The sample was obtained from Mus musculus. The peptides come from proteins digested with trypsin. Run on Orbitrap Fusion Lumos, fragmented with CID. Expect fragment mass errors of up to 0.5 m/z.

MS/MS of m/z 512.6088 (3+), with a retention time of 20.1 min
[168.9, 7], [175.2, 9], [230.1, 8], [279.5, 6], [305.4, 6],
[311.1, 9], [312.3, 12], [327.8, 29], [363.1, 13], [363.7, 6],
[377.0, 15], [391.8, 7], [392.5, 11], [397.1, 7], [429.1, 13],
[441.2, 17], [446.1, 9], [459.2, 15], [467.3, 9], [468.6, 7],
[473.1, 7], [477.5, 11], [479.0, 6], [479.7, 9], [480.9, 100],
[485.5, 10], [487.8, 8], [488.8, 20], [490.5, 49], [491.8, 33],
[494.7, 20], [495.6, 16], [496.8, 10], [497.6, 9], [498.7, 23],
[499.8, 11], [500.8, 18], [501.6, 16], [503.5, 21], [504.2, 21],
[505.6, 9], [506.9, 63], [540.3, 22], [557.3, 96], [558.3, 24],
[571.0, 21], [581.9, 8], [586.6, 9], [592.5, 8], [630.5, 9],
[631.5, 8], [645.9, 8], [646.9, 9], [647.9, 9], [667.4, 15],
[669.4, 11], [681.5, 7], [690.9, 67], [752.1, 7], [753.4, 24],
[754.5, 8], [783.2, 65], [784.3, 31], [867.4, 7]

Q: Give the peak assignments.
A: 175.2 [y1], 429.1 [b2], 441.2 [y3], 490.5 [y8++], 498.7 [b7++], 506.9 [precursor-H2O+++], 540.3 [y4], 557.3 [b3], 558.3 [b3 isotope], 669.4 [y5], 681.5 [b10++], 753.4 [b5], 754.5 [b5 isotope], 783.2 [y6], 784.3 [y6 isotope], 867.4 [b6]

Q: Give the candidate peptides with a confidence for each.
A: (tmt)-AQQPVNEVEHR
Conf.: firm, 99%